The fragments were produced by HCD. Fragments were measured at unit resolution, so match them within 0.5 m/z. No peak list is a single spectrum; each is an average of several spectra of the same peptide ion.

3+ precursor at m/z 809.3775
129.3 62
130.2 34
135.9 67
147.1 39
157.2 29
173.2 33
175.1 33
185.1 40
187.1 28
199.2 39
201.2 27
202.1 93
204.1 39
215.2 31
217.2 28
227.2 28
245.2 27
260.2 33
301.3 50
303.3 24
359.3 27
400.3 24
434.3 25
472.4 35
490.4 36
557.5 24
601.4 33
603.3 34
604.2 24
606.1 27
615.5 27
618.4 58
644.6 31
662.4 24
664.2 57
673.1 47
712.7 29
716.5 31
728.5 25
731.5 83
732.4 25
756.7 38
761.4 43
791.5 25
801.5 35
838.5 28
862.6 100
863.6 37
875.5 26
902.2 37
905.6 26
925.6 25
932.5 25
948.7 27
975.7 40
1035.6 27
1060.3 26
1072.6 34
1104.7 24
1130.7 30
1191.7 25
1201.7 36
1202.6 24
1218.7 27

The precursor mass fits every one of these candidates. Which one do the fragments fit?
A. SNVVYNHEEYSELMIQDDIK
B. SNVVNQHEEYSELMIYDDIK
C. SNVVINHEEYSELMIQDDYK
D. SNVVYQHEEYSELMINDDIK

Answer: A, SNVVYNHEEYSELMIQDDIK.

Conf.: almost certain, 99%
Matched peaks: y1 = 147.1 | y2 = 260.2 | y4 = 490.4 | y5 = 618.4 | y6 = 731.5 | y7 = 862.6 | y8 = 975.7 | y9 = 1104.7 | y10 = 1191.7 | y14^2+ = 875.5 | y15^2+ = 932.5 | b2 = 202.1 | b3 = 301.3 | b4 = 400.3 | b9 = 1072.6 | b2-NH3 = 185.1 | b8-H2O = 925.6 | b8^2+ or y4-H2O = 472.4 | y6 13C = 732.4 | y7 13C = 863.6